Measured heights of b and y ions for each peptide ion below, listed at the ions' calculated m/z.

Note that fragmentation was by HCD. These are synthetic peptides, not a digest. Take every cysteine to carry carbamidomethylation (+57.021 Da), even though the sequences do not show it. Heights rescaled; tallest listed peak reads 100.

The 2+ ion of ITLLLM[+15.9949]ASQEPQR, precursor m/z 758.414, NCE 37
(175.12 26%) (y1)
(215.14 54%) (b2)
(303.18 3%) (y2)
(328.22 53%) (b3)
(400.23 90%) (y3)
(441.31 20%) (b4)
(481.72 3%) (y8(2+))
(529.27 22%) (y4)
(538.26 1%) (y9(2+))
(554.39 3%) (b5)
(594.81 1%) (y10(2+))
(657.33 21%) (y5)
(701.43 1%) (b6)
(744.36 67%) (y6)
(815.40 100%) (y7)
(962.44 46%) (y8)
(1075.52 34%) (y9)
(1188.60 12%) (y10)
(1301.69 3%) (y11)

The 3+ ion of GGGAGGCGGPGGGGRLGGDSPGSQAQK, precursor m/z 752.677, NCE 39
(115.05 25%) (b2)
(147.11 32%) (y1)
(172.07 100%) (b3)
(243.11 29%) (b4)
(275.17 27%) (y2)
(300.13 21%) (b5)
(346.21 45%) (y3)
(357.15 13%) (b6)
(358.19 4%) (y7(2+))
(401.71 1%) (y8(2+))
(474.27 8%) (y4)
(517.18 3%) (b7)
(561.30 9%) (y5)
(574.20 1%) (b8)
(618.32 9%) (y6)
(641.79 1%) (b17(2+))
(679.34 3%) (y14(2+))
(707.86 6%) (y15(2+))
(715.37 28%) (y7)
(736.37 12%) (y16(2+))
(764.88 14%) (y17(2+))
(771.33 3%) (b20(2+))
(802.41 23%) (y8)
(813.40 33%) (y18(2+))
(841.91 16%) (y19(2+))
(870.42 30%) (y20(2+))
(917.43 2%) (y9)
(950.44 8%) (y21(2+))
(974.45 2%) (y10)
(978.95 6%) (y22(2+))
(1007.46 11%) (y23(2+))
(1031.48 4%) (y11)
(1144.56 2%) (y12)
(1282.57 2%) (b17)
(1339.59 2%) (b18)
(1414.70 1%) (y15)
(1471.72 2%) (y16)
(1528.75 2%) (y17)

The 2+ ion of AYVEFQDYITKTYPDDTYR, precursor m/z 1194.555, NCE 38
(175.12 30%) (y1)
(235.11 100%) (b2)
(334.18 46%) (b3)
(338.18 10%) (y2)
(439.23 92%) (y3)
(463.22 27%) (b4)
(554.26 71%) (y4)
(610.29 7%) (b5)
(669.28 6%) (y5)
(738.35 2%) (b6)
(766.34 68%) (y6)
(768.37 2%) (y12(2+))
(853.37 6%) (b7)
(929.40 46%) (y7)
(963.45 2%) (y15(2+))
(1016.44 2%) (b8)
(1030.45 61%) (y8)
(1158.54 35%) (y9)
(1259.59 58%) (y10)
(1372.67 23%) (y11)
(1535.74 15%) (y12)
(1650.76 7%) (y13)
(1778.82 2%) (y14)

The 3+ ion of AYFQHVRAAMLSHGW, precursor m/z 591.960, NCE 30
(205.10 24%) (y1)
(235.11 38%) (b2)
(262.12 29%) (y2)
(382.18 6%) (b3)
(399.18 20%) (y3)
(451.74 9%) (b7(2+))
(486.21 13%) (y4)
(487.25 4%) (b8(2+))
(514.76 13%) (y9(2+))
(522.77 14%) (b9(2+))
(564.29 21%) (y10(2+))
(588.29 8%) (b10(2+))
(599.29 8%) (y5)
(632.82 50%) (y11(2+))
(644.83 10%) (b11(2+))
(647.29 6%) (b5)
(688.35 29%) (b12(2+))
(696.85 36%) (y12(2+))
(730.33 6%) (y6)
(746.36 7%) (b6)
(770.39 100%) (y13(2+))
(785.39 5%) (b14(2+))
(801.37 3%) (y7)
(851.92 8%) (y14(2+))
(872.41 4%) (y8)
(1375.69 4%) (b12)

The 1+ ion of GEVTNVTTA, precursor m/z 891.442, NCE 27
(187.07 5%) (b2)
(191.10 3%) (y2)
(286.14 24%) (b3)
(292.15 10%) (y3)
(387.19 21%) (b4)
(501.23 37%) (b5)
(505.26 5%) (y5)
(600.30 100%) (b6)
(606.31 5%) (y6)
(701.35 33%) (b7)
(802.39 14%) (b8)

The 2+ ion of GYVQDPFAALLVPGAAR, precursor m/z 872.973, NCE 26
(175.12 2%) (y1)
(221.09 19%) (b2)
(246.16 2%) (y2)
(317.19 1%) (y3)
(320.16 19%) (b3)
(374.21 2%) (y4)
(448.22 4%) (b4)
(471.27 100%) (y5)
(563.25 13%) (b5)
(570.34 26%) (y6)
(591.85 10%) (y12(2+))
(649.37 1%) (y13(2+))
(660.30 1%) (b6)
(683.42 20%) (y7)
(713.40 3%) (y14(2+))
(762.93 1%) (y15(2+))
(796.50 18%) (y8)
(807.37 3%) (b7)
(844.46 1%) (y16(2+))
(867.54 21%) (y9)
(878.40 7%) (b8)
(938.58 11%) (y10)
(949.44 5%) (b9)
(1062.53 4%) (b10)
(1085.65 5%) (y11)
(1175.61 5%) (b11)
(1182.70 55%) (y12)
(1274.68 7%) (b12)
(1297.73 18%) (y13)
(1371.73 1%) (b13)
(1425.78 7%) (y14)
(1499.79 1%) (b15)
(1524.85 1%) (y15)
(1570.83 1%) (b16)

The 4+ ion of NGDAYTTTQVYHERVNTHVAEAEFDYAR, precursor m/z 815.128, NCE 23
(172.07 33%) (b2)
(175.12 4%) (y1)
(287.10 39%) (b3)
(358.14 36%) (b4)
(409.22 10%) (y3)
(521.20 7%) (b5)
(524.25 2%) (y4)
(671.31 9%) (y5)
(676.30 3%) (b12(2+))
(681.99 4%) (y17(3+))
(696.66 3%) (b18(3+))
(729.68 2%) (b19(3+))
(736.35 5%) (y18(3+))
(753.36 5%) (b20(3+))
(769.37 3%) (y19(3+))
(796.37 4%) (b21(3+))
(800.36 12%) (y6)
(811.38 59%) (y14(2+))
(812.06 7%) (y20(3+))
(845.74 21%) (y21(3+))
(863.07 2%) (b23(3+))
(871.39 8%) (y7)
(879.42 36%) (y22(3+))
(913.10 100%) (y23(3+))
(967.46 61%) (y24(3+))
(991.14 42%) (y25(3+))
(1000.44 13%) (y8)
(1022.49 5%) (y17(2+))
(1029.48 26%) (y26(3+))
(1044.48 6%) (b18(2+))
(1048.49 11%) (y27(3+))
(1051.47 2%) (b10)
(1071.47 19%) (y9)
(1104.02 7%) (y18(2+))
(1170.54 4%) (y10)
(1268.10 3%) (y21(2+))
(1318.63 2%) (y22(2+))

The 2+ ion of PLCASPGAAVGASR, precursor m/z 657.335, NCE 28
(175.12 4%) (y1)
(211.14 26%) (b2)
(262.15 2%) (y2)
(333.19 2%) (y3)
(371.17 34%) (b3)
(390.21 9%) (y4)
(393.22 4%) (y9(2+))
(436.73 3%) (y10(2+))
(442.21 20%) (b4)
(489.28 2%) (y5)
(529.24 35%) (b5)
(552.27 13%) (y12(2+))
(560.32 6%) (y6)
(608.81 5%) (y13(2+))
(626.30 3%) (b6)
(631.35 2%) (y7)
(688.37 7%) (y8)
(754.36 4%) (b8)
(785.43 100%) (y9)
(872.46 45%) (y10)
(924.46 4%) (b10)
(943.50 29%) (y11)
(1103.53 40%) (y12)
(1216.61 5%) (y13)

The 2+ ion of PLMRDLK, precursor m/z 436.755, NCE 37
(147.11 59%) (y1)
(211.14 22%) (b2)
(260.20 39%) (y2)
(307.16 23%) (b5(2+))
(342.18 3%) (b3)
(375.22 5%) (y3)
(498.29 15%) (b4)
(531.32 7%) (y4)
(613.31 84%) (b5)
(662.37 79%) (y5)
(726.40 4%) (b6)
(775.45 100%) (y6)

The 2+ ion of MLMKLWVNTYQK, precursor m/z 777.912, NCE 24
(147.11 23%) (y1)
(245.13 42%) (b2)
(275.17 11%) (y2)
(376.17 21%) (b3)
(504.27 33%) (b4)
(590.33 35%) (y9(2+))
(617.35 47%) (b5)
(653.33 25%) (y5)
(655.85 45%) (y10(2+))
(712.39 11%) (y11(2+))
(752.39 42%) (y6)
(803.43 9%) (b6)
(902.50 9%) (b7)
(938.47 100%) (y7)
(1051.56 79%) (y8)
(1117.59 7%) (b9)
(1179.65 14%) (y9)
(1280.65 8%) (b10)
(1310.69 10%) (y10)

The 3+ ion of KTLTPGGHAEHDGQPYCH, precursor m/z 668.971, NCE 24
(156.08 33%) (y1)
(230.15 10%) (b2)
(316.11 13%) (y2)
(343.23 6%) (b3)
(432.24 5%) (b9(2+))
(444.28 18%) (b4)
(496.76 9%) (b10(2+))
(507.20 12%) (y8(2+))
(565.29 12%) (b11(2+))
(571.72 5%) (y9(2+))
(576.22 29%) (y4)
(607.24 7%) (y10(2+))
(622.80 17%) (b12(2+))
(651.32 5%) (b13(2+))
(704.28 3%) (y12(2+))
(704.28 3%) (y5)
(715.34 36%) (b14(2+))
(732.79 3%) (y13(2+))
(761.30 9%) (y6)
(781.32 100%) (y14(2+))
(792.44 3%) (b8)
(831.84 31%) (y15(2+))
(845.40 18%) (b16(2+))
(876.33 9%) (y7)
(888.38 49%) (y16(2+))
(925.42 36%) (b17(2+))
(938.91 73%) (y17(2+))
(992.52 4%) (b10)
(1013.39 5%) (y8)

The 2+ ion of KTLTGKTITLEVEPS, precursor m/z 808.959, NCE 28
(106.05 5%) (y1)
(203.10 100%) (y2)
(230.15 2%) (b2)
(332.15 6%) (y3)
(343.23 2%) (b3)
(431.21 3%) (y4)
(444.28 3%) (b4)
(472.79 1%) (b9(2+))
(501.30 1%) (b5)
(529.33 1%) (b10(2+))
(560.26 1%) (y5)
(593.86 11%) (b11(2+))
(629.40 10%) (b6)
(643.39 15%) (b12(2+))
(707.91 31%) (b13(2+))
(730.45 2%) (b7)
(756.44 4%) (b14(2+))
(843.53 5%) (b8)
(944.58 3%) (b9)
(1057.66 7%) (b10)
(1186.70 9%) (b11)
(1274.68 1%) (y12)
(1285.77 14%) (b12)
(1414.82 36%) (b13)
(1488.82 1%) (y14)